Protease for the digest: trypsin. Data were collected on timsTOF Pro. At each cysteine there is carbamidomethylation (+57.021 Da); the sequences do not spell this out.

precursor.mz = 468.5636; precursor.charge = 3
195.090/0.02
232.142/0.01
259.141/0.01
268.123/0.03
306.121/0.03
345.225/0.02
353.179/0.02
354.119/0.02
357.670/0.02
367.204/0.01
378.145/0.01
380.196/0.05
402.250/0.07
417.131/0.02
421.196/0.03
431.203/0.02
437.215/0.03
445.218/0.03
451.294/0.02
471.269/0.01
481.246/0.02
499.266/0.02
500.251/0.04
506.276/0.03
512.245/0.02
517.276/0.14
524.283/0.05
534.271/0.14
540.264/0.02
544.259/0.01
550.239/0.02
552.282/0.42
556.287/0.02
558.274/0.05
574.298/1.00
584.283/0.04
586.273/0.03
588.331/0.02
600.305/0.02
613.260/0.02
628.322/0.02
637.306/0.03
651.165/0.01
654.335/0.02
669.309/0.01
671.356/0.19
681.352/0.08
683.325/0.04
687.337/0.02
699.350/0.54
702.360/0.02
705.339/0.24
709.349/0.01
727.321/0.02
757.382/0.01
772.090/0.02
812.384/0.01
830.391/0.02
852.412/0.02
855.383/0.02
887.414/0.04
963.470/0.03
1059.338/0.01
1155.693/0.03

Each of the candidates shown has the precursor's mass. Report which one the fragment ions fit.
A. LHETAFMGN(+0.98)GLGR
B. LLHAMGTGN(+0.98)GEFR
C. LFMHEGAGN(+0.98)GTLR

A, LHETAFMGN(+0.98)GLGR. In terms of matched b and y ions, the counts are 14 for A, 0 for B and 0 for C.

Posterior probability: 0.98
Ions assigned: y2+ (232.142) | y5++ (259.141) | y3+ (345.225) | b3+ (380.196) | y4+ (402.250) | b4+ (481.246) | y5-NH3+ (500.251) | y5+ (517.276) | a5+ (524.283) | b5-H2O+ (534.271) | b5+ (552.282) | y6+ (574.298) | a6+ (671.356) | b6+ (699.350) | y7+ (705.339) | b7-H2O+ (812.384) | b7+ (830.391) | y8+ (852.412) | b8+ (887.414)